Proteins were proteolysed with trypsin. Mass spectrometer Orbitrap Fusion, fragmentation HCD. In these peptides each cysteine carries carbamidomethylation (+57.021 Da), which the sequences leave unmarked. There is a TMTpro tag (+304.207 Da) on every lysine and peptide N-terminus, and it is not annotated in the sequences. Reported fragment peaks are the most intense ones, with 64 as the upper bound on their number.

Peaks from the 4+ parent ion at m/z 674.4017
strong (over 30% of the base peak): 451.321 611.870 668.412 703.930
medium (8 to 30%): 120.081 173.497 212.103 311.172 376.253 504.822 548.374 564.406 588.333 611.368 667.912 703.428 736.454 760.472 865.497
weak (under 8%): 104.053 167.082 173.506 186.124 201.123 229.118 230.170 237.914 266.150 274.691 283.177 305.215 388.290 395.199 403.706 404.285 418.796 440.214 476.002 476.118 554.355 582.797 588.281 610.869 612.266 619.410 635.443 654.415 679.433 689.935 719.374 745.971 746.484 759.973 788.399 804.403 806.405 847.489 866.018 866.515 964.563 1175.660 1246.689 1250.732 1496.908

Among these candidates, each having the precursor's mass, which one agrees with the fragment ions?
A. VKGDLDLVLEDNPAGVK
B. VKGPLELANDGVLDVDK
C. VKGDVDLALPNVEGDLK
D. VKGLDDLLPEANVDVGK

VKGDVDLALPNVEGDLK (C). Matching b and y ions: 5 for A, 3 for B, 17 for C and 3 for D.

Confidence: almost certain, 99%
Explained peaks:
  451.321 y1
  564.406 y2
  679.433 y3
  736.454 y4
  865.497 y5
  964.563 y6
  1175.660 y8
  588.333 y8^2
  404.285 b1
  418.796 b2^2
  504.822 b4^2
  554.355 b5^2
  611.870 b6^2
  668.412 b7^2
  703.930 b8^2
  760.472 b9^2
  866.018 b11^2
  847.489 y5-H2O
  201.123 internal-DL-CO
  212.103 internal-PN
  229.118 internal-DL
  311.172 internal-PNV
  440.214 internal-PNVE
  612.266 internal-PNVEGD
  305.215 whole tag
  866.515 b11^2 isotope